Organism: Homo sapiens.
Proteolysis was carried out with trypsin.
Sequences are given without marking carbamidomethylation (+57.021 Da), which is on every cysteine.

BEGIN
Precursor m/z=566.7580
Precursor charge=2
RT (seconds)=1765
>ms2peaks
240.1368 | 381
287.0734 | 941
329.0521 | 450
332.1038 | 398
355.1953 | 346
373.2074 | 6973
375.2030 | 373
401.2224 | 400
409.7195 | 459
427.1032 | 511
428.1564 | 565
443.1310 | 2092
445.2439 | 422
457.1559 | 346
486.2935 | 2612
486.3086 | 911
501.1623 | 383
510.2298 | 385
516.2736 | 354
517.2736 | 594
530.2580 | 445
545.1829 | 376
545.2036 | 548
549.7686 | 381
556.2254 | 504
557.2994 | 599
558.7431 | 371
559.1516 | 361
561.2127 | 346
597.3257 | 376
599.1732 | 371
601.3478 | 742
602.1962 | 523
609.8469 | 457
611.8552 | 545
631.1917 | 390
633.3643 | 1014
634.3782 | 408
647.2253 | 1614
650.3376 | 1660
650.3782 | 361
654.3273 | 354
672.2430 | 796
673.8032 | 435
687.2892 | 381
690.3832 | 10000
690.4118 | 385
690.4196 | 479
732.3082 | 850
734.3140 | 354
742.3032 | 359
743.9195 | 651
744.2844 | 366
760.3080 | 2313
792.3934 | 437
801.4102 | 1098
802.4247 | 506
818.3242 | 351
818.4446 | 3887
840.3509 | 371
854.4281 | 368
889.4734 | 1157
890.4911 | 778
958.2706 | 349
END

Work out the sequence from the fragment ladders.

Charge 2+ and m/z 566.7580 put the neutral mass of the precursor at 1131.501 Da.

y series, read from the C-terminus, beginning at water plus a proton (19.018):
y(n) 373.2074: +354.1896 = a stretch of undetermined residues
y(n) 486.2935: +113.0861 = L/I
y(n) 633.3643: +147.0708 = F
y(n) 690.3832: +57.0189 = G
y(n) 818.4446: +128.0614 = Q
y(n) 889.4734: +71.0288 = A
MH+ minus the last y ion: 243.04 = Y(+79.97)

b series | from N-terminus | start H+ (1.007):
b(n) 443.1310: +442.1237 = a stretch of undetermined residues
b(n) 647.2253: +204.0943 = tentatively F + G, order unknown
b(n) 760.3080: +113.0827 = L/I
Remainder from the last b ion to MH+ minus water: 354.19 = a stretch of undetermined residues

The steps fix Y[+79.9663]AQGFL<gap 354.1896>, where a mass stands for residues that they leave open. Leu and Ile weigh the same, so both are written L.

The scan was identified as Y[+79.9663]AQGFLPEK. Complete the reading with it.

The gap of 354.1896 is PEK, calculated 354.190.
The whole peptide comes to 1131.500 Da, against 1131.501 measured.

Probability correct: 99%
Ions assigned:
y3: 373.2074
y4: 486.2935
y5: 633.3643
y6: 690.3832
y7: 818.4446
y7++: 409.7195
y8: 889.4734
y8++: 445.2439
b3: 443.1310
b5: 647.2253
b6: 760.3080
y3-H2O: 355.1953
y7-NH3: 801.4102
b6-H2O: 742.3032
a2: 287.0734
a6: 732.3082